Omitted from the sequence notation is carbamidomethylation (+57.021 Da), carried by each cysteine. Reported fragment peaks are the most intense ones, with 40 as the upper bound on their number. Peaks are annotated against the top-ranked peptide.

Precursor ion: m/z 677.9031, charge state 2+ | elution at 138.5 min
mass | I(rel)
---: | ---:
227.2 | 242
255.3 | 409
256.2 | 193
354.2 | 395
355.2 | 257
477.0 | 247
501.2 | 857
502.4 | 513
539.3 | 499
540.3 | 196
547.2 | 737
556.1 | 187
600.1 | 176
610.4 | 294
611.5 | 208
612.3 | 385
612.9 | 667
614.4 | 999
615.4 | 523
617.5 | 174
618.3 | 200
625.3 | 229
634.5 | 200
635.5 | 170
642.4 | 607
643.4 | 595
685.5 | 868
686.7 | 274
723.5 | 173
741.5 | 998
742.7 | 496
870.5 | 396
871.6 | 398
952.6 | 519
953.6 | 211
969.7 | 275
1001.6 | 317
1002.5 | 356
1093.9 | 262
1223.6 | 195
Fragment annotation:
- a2 or y2-18, 227.2
- b2, 255.3
- b3, 354.2
- b4, 501.2
- b5, 614.4
- b5+i, 615.4
- b6, 685.5
- b6+i, 686.7
- y8-18, 723.5
- y8, 741.5
- b9, 952.6
- b9+i, 953.6
- y10, 1001.6
- b12, 1223.6
Call: (+26)-DIVFLAPGLSAII - high, 90%
Modified residues: an acetaldehyde adduct on the N-terminus | Calculated monoisotopic mass: 1353.7908 Da | Matched intensity: 44% | Bond coverage: 7 of 12 | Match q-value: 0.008 | Stretches of unproven order: D1-I2, P7-L9, S10-I12

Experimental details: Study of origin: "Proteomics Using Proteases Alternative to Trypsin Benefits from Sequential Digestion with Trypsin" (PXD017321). Derived from Schizosaccharomyces pombe OY26. Cells lysed in RIPA with protease inhibitors, short in-gel run on 4-12% Bis-Tris gel, reduction/alkylation, in-gel digestion (AspN or GluC, 16 h), C18 StageTip desalting; nanoLC C18 110 min gradient, Orbitrap Elite, top-20 CID in ion trap. Conditions of this sample: strain: oy26; material: whole cell lysate; extract: in-gel digest with AspN. Peptides were produced with Asp-N as the protease. Instrument: LTQ Orbitrap Elite, CID. MS2 resolution: low (0.5 m/z tolerance).